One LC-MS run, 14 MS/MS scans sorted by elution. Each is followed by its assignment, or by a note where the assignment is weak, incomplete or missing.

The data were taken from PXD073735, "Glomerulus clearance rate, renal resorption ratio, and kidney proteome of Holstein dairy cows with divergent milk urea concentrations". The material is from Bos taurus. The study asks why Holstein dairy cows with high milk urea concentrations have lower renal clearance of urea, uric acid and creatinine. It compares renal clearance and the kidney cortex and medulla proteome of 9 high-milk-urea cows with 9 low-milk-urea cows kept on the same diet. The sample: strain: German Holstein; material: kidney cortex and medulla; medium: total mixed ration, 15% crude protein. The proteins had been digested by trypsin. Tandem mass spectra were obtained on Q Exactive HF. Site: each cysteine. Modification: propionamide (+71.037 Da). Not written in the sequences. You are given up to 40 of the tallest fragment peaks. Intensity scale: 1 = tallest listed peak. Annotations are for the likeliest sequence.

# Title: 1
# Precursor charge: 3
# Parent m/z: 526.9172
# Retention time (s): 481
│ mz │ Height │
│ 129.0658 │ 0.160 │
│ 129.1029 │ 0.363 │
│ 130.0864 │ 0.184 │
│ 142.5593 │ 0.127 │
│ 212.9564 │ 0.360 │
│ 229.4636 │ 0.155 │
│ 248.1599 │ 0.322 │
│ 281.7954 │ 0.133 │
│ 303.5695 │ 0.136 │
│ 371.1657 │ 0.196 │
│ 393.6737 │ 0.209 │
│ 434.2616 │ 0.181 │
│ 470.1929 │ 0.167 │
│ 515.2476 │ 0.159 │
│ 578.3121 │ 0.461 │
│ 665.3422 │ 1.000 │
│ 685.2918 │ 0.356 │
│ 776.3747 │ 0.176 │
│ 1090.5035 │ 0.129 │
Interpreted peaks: [(248.1599, "y2+ +TK"), (434.2616, "y4+ +SV"), (578.3121, "y6+ +GS"), (665.3422, "y7+ +S"), (470.1929, "b5+"), (685.2918, "b7+ +SQ"), (393.6737, "b8++ +T"), (129.1029, "y1-H2O+"), (130.0864, "y1-NH3+"), (776.3747, "y8-NH3+")]
ID: ASSHSSQTQSGSSVTK - 90%
Intensity explained: 69% | Precursor neutral mass: 1577.730 Da

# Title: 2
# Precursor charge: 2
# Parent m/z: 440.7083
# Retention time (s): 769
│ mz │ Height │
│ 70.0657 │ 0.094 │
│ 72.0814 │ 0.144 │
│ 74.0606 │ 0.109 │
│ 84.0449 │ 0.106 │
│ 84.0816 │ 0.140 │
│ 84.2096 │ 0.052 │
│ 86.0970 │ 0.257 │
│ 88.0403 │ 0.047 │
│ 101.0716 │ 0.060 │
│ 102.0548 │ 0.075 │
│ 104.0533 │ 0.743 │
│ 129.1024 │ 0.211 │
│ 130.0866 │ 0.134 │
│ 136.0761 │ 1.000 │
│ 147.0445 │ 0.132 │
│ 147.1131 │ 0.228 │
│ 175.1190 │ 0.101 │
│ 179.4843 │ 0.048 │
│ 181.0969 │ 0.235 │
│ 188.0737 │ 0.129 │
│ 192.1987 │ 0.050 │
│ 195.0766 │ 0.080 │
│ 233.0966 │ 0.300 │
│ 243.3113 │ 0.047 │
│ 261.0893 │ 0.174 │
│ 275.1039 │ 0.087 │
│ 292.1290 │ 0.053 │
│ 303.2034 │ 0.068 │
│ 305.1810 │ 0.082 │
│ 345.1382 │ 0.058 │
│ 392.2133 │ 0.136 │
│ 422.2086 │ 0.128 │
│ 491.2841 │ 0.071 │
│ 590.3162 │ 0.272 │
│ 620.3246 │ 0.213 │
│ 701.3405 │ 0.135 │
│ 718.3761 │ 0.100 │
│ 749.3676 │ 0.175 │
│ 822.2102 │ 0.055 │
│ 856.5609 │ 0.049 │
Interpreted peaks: [(147.1131, "y1+ +K"), (305.1810, "y3+ +GT"), (392.2133, "y4+ +S"), (491.2841, "y5+ +V"), (620.3246, "y6+ +E"), (749.3676, "y7+ +E"), (261.0893, "b2+ +ME"), (129.1024, "y1-H2O+"), (130.0866, "y1-NH3+"), (233.0966, "a2+"), (72.0814, "imm(V)"), (74.0606, "imm(T)"), (84.0449, "imm(E-H2O)"), (84.0816, "imm(K-NH3)"), (102.0548, "imm(E)"), (104.0533, "imm(M)")]
ID: MEEVSGTK - 99%
Intensity explained: 48% | Precursor neutral mass: 879.402 Da

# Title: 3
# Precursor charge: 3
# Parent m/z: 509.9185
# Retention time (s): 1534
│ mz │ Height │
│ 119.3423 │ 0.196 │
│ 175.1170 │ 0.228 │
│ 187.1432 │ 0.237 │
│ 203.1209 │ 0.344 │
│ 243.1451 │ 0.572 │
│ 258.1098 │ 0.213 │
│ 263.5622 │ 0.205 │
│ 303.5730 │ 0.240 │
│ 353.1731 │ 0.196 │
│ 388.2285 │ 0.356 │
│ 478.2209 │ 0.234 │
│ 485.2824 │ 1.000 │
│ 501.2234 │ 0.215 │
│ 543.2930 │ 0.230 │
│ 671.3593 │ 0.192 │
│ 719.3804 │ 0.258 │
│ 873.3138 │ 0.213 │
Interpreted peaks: [(175.1170, "y1+ +R"), (388.2285, "y4+ +AAA"), (485.2824, "y5+ +P"), (243.1451, "y5++"), (671.3593, "y7+ +DA"), (258.1098, "b2+ +EQ")]
ID: EQLQTEQDAPAAAR - 90%
Intensity explained: 50% | Precursor neutral mass: 1526.734 Da

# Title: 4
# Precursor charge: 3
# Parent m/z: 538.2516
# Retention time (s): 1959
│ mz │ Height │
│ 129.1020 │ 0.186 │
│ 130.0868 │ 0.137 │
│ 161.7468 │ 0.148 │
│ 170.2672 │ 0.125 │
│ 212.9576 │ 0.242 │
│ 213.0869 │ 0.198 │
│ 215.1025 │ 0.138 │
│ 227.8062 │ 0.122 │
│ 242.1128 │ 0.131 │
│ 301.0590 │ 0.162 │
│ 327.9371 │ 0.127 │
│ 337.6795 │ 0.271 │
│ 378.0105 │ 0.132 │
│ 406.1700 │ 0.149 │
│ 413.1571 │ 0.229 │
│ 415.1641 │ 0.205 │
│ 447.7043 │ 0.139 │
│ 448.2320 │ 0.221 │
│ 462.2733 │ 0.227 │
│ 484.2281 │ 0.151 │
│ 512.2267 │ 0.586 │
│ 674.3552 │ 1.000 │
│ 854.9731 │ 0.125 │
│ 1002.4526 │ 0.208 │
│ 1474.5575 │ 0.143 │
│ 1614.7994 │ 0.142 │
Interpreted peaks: [(462.2733, "y4+"), (674.3552, "y6+ +PD"), (337.6795, "y6++"), (413.1571, "b4+"), (512.2267, "b5+ +V"), (406.1700, "b8++ +PSD"), (129.1020, "y1-H2O+"), (130.0868, "y1-NH3+"), (448.2320, "b5-CH4SO+"), (484.2281, "a5+"), (213.0869, "int(PD)"), (415.1641, "int(PDMA)")]
ID: AGHM(ox)VPSDQPDMALK - 90%
Intensity explained: 63% | Precursor neutral mass: 1611.733 Da

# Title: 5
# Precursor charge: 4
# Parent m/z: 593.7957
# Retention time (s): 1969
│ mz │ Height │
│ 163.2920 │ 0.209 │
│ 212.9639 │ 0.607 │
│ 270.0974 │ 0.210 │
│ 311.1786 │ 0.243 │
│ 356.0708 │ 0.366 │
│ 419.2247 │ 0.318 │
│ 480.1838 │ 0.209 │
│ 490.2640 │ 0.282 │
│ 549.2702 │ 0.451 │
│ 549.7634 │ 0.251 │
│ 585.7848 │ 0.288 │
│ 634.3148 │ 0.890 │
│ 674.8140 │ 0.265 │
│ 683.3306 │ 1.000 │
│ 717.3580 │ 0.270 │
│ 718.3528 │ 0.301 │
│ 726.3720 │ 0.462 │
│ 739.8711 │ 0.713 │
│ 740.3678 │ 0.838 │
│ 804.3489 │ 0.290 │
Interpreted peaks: [(419.2247, "y5+"), (490.2640, "y6+ +A"), (634.3148, "y8+ +GS"), (683.3306, "b13++"), (739.8711, "b14++ +L"), (717.3580, "y9-CH4SO+"), (674.8140, "b13-NH3++"), (740.3678, "b14++ isotope")]
ID: LSHSGSQRPEQTGLLM(ox)GSASGGAK - 60%
Precursor neutral mass: 2371.154 Da

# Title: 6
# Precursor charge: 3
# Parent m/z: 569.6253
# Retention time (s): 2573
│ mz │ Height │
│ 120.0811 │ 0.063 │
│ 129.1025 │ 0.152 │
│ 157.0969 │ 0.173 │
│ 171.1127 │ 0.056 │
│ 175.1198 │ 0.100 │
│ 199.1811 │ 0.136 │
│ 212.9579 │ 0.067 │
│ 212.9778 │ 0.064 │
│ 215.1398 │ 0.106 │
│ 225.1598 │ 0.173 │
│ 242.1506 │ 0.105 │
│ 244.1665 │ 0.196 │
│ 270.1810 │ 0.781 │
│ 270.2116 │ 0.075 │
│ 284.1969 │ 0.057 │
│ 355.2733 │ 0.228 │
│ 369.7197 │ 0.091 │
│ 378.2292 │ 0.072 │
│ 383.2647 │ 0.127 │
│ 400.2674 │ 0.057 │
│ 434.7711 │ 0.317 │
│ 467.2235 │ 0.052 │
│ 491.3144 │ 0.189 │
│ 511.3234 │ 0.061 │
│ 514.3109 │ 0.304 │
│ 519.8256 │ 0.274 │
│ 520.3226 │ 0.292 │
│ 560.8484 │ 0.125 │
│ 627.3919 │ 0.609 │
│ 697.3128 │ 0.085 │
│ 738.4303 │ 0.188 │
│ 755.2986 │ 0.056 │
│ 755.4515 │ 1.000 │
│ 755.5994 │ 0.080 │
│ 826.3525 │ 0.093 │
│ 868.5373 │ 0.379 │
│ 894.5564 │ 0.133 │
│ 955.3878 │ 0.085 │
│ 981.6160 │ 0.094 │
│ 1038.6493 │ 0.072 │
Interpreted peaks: [(175.1198, "y1+ +R"), (467.2235, "y3+ +YE"), (697.3128, "y5+ +ET"), (826.3525, "y6+ +E"), (955.3878, "y7+ +E"), (520.3226, "b5-H2O+")]
ID: KPLAQLTEEETYER - 90%
Intensity explained: 10% | Precursor neutral mass: 1705.854 Da

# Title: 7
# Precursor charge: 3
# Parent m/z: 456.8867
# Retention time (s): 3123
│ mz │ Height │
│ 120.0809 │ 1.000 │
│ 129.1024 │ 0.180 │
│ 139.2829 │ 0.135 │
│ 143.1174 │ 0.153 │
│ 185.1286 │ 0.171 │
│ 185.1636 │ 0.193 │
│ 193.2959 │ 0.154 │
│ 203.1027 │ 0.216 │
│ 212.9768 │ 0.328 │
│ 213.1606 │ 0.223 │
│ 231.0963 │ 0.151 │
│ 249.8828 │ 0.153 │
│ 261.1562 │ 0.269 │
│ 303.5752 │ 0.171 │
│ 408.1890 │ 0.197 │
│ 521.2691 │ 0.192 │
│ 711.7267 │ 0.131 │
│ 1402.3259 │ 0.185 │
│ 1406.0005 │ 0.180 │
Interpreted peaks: [(261.1562, "y3+ +GGK"), (408.1890, "y4+ +M(ox)"), (521.2691, "y5+ +I"), (231.0963, "b2+ +TE"), (129.1024, "y1-H2O+"), (203.1027, "a2+"), (120.0809, "imm(F)")]
ID: TEEGLGFNIM(ox)GGK - 90%
Intensity explained: 50% | Precursor neutral mass: 1367.638 Da

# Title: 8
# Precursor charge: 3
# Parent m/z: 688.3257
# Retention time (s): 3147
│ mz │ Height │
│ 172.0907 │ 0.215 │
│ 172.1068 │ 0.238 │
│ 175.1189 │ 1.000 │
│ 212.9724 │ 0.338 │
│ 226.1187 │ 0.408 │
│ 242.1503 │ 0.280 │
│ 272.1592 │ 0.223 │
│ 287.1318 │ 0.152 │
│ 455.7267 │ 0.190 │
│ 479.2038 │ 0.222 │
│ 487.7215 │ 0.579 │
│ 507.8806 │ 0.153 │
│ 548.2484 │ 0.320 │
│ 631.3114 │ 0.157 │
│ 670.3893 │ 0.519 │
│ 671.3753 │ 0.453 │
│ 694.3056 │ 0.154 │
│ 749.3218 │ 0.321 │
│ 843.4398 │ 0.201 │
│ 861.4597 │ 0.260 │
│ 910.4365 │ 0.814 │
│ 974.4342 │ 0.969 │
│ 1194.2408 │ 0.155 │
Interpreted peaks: [(175.1189, "y1+ +R"), (548.2484, "y4+ +PM(ox)E"), (749.3218, "y6+ +NS"), (974.4342, "y8+ +PQ"), (487.7215, "y8++"), (694.3056, "y13++"), (242.1503, "b2+ +IQ"), (287.1318, "y2-NH3+"), (910.4365, "y8-CH4SO+"), (479.2038, "y8-NH3++"), (843.4398, "b9-H2O+"), (226.1187, "int(PQ)")]
ID: IQTVSFAGGPMPQNSPM(ox)ER - 90%
Intensity explained: 65% | Precursor neutral mass: 2061.955 Da

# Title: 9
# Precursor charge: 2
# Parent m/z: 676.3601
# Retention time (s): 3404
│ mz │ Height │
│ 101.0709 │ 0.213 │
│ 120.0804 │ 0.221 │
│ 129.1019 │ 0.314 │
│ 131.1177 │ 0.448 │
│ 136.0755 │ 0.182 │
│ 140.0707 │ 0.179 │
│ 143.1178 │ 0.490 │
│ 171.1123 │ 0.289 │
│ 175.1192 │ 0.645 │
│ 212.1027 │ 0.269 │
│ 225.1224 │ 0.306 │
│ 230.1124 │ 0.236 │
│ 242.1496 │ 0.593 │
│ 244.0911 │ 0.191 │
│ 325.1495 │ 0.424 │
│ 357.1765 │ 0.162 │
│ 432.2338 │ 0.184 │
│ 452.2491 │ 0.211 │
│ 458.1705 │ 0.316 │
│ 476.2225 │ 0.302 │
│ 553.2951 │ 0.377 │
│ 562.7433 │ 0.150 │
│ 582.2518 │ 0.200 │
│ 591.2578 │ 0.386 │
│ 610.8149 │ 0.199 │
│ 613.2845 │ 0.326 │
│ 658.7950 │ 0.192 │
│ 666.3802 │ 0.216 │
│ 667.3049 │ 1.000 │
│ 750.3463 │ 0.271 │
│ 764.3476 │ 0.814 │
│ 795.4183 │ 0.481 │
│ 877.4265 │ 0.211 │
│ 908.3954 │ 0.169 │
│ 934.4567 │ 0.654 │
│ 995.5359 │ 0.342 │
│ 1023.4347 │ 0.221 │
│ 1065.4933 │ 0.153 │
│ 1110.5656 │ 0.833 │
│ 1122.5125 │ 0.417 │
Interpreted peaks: [(452.2491, "y4+"), (553.2951, "y5+ +T"), (666.3802, "y6+ +I"), (795.4183, "y7+ +E"), (995.5359, "y9+ +SI"), (1110.5656, "y10+ +D"), (242.1496, "b2+ +IQ"), (357.1765, "b3+ +D"), (129.1019, "y1-H2O+"), (610.8149, "y11-H2O++"), (225.1224, "b2-NH3+"), (101.0709, "imm(Q)"), (120.0804, "imm(F)")]
ID: IQDSIEITGTFK - 99%
Intensity explained: 32% | Precursor neutral mass: 1350.706 Da
Likely also present: QTGMGISNMWAR/2 at m/z 676.31, with y1+ 175.1192, b2+ 230.1124, y3+ 432.2338, y6+ 764.3476, y7+ 877.4265, y8+ 934.4567, y9+ 1065.4933, y10+ 1122.5125

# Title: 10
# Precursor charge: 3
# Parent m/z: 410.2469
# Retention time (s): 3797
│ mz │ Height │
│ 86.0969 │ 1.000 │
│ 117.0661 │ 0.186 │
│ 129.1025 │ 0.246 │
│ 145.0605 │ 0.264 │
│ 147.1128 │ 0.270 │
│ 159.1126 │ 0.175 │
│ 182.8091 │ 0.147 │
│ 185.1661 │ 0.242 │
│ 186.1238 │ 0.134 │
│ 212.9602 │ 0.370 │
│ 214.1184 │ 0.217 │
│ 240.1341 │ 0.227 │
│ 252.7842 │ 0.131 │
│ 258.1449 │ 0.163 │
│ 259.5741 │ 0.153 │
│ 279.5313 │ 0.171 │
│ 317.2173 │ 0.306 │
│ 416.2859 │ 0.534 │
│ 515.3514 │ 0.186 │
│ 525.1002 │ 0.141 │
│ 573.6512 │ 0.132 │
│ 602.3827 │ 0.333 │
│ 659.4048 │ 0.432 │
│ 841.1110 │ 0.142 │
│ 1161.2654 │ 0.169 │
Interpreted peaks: [(147.1128, "y1+ +K"), (317.2173, "y3+ +GL"), (159.1126, "y3++"), (416.2859, "y4+ +V"), (515.3514, "y5+ +V"), (602.3827, "y6+ +S"), (659.4048, "y7+ +G"), (145.0605, "b2+ +GS"), (258.1449, "b3+ +I"), (129.1025, "y1-H2O+"), (240.1341, "b3-H2O+"), (117.0661, "a2+"), (186.1238, "int(VN-CO)"), (214.1184, "int(VN)"), (86.0969, "imm(L/I)")]
ID: GSIVNVGSVVGLK - 99%
Intensity explained: 72% | Precursor neutral mass: 1227.719 Da

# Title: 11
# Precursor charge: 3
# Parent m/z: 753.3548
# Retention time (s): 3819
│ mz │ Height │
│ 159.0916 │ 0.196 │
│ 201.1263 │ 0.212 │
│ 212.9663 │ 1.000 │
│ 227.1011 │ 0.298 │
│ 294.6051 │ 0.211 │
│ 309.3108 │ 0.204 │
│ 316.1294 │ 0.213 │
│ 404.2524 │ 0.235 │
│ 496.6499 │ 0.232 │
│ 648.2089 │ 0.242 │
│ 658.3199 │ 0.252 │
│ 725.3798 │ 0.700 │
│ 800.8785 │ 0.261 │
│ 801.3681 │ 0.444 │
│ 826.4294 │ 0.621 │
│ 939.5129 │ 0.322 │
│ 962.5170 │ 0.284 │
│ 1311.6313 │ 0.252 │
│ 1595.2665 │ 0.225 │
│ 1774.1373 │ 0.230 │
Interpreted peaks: [(404.2524, "y4+"), (725.3798, "y7+ +GTY"), (826.4294, "y8+ +T"), (939.5129, "y9+ +L"), (800.8785, "y15++"), (316.1294, "b2+ +WE"), (658.3199, "b5+ +TQL"), (227.1011, "int(PE)"), (159.0916, "imm(W)")]
ID: WETQLPECGGM(ox)LTGTYGSIK - 90%
Intensity explained: 47% | Precursor neutral mass: 2257.043 Da

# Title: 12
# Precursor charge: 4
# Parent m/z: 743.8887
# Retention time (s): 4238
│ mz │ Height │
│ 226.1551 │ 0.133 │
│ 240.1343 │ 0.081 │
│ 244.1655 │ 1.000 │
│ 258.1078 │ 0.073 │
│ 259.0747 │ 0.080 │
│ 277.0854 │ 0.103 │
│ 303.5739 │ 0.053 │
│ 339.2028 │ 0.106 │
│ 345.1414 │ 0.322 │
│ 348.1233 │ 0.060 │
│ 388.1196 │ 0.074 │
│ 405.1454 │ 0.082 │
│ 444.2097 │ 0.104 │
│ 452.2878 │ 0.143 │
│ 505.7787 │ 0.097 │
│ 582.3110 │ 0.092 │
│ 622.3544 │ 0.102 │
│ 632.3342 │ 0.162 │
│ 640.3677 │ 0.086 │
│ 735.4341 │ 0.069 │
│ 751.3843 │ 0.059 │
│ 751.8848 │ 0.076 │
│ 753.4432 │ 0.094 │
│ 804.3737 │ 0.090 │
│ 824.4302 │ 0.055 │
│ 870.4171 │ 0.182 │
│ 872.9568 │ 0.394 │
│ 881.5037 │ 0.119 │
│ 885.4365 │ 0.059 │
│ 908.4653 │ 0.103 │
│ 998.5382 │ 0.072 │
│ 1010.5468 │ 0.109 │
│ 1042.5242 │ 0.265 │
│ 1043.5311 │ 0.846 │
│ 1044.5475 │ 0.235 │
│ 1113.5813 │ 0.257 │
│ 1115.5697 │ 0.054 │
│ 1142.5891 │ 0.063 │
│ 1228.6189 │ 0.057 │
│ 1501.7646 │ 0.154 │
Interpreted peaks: [(244.1655, "y2+ +PK"), (632.3342, "y6+"), (804.3737, "y8+ +GD"), (1113.5813, "y11+ +PVI"), (824.4302, "y16++"), (872.9568, "y17++ +P"), (582.3110, "y17+++"), (908.4653, "y18++ +A"), (452.2878, "b5+"), (640.3677, "b7+ +ST"), (753.4432, "b8+ +L"), (881.5037, "b9+ +Q"), (1010.5468, "b10+ +E"), (1228.6189, "b12+ +M(ox)A"), (226.1551, "y2-H2O+"), (622.3544, "b7-H2O+"), (735.4341, "b8-H2O+"), (240.1343, "int(PAA)"), (258.1078, "int(QE)"), (259.0747, "int(EM(ox)-H2O)"), (277.0854, "int(EM(ox))"), (339.2028, "int(PAAV)"), (348.1233, "int(EM(ox)A)"), (405.1454, "int(QEM(ox))")]
ID: LPAAVSTLQEM(ox)APGTTFKPVIGDSSVDPK - 90%
Intensity explained: 57% | Precursor neutral mass: 2971.526 Da

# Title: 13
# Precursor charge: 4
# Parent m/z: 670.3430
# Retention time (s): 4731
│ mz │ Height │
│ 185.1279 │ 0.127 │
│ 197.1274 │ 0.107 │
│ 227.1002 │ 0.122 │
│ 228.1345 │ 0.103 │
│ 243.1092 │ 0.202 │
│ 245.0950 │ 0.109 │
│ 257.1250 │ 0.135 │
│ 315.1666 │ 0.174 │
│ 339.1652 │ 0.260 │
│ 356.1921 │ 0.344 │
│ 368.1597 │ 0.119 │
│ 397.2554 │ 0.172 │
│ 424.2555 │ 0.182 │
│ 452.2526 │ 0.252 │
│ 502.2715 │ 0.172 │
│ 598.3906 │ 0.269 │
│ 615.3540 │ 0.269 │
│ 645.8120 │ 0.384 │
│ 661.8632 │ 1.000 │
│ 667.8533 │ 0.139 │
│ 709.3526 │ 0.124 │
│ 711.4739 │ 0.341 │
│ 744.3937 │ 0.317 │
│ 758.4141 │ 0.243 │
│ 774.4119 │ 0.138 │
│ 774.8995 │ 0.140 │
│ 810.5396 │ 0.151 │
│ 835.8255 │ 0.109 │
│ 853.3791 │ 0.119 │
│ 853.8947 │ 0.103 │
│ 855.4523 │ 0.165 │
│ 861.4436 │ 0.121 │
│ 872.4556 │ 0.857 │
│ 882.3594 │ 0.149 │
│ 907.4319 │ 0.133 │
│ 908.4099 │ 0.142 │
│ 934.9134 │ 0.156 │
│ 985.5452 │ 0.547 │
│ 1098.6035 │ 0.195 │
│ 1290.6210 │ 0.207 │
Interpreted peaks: [(397.2554, "y3+ +HLK"), (861.4436, "y7+"), (1290.6210, "y11+"), (645.8120, "y11++"), (853.3791, "y15++"), (934.9134, "y16++ +Y"), (598.3906, "b6+"), (711.4739, "b7+ +I"), (810.5396, "b8+ +V")]
ID: VKASVLIVYGDQDPM(ox)GQTSFEHLK - 90%
Intensity explained: 21% | Precursor neutral mass: 2677.343 Da

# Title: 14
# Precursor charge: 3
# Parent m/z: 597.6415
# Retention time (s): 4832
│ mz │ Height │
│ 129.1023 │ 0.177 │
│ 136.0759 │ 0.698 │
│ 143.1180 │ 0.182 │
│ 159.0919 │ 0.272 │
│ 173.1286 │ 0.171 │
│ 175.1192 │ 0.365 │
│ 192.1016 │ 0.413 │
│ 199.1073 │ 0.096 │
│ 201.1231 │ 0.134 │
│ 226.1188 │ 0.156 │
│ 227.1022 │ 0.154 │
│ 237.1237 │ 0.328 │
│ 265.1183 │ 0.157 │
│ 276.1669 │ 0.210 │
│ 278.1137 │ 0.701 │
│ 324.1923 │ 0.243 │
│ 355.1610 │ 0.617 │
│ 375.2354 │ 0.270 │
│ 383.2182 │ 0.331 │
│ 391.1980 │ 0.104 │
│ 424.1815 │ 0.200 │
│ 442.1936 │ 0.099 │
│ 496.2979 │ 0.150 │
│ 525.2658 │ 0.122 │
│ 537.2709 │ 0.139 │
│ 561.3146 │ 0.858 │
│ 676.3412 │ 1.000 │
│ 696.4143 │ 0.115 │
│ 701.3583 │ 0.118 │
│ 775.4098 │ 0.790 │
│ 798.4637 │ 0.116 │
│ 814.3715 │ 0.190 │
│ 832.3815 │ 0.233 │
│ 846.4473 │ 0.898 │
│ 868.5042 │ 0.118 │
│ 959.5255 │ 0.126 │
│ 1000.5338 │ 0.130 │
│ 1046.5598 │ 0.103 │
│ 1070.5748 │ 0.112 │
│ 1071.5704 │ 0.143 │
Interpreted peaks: [(175.1192, "y1+ +R"), (276.1669, "y2+ +T"), (375.2354, "y3+ +V"), (561.3146, "y4+ +W"), (676.3412, "y5+ +D"), (775.4098, "y6+ +V"), (846.4473, "y7+ +A"), (959.5255, "y8+ +L"), (1046.5598, "y9+ +S"), (278.1137, "b2+ +YN"), (391.1980, "b3+ +L"), (832.3815, "b8+"), (814.3715, "b8-H2O+"), (173.1286, "int(SL-CO)"), (201.1231, "int(SL)"), (226.1188, "int(PGA)"), (355.1610, "int(PGAE)"), (442.1936, "int(PGAES)"), (136.0759, "imm(Y)"), (159.0919, "imm(W)")]
ID: YNLPGAESLAVDWVTR - 99%
Intensity explained: 69% | Precursor neutral mass: 1789.903 Da
Likely also present: YTPEQVAMATVTALHR/3 at m/z 596.64, with b2+ 265.1183, y4+ 496.2979, y6+ 696.4143, y8+ 868.5042, y10+ 1070.5748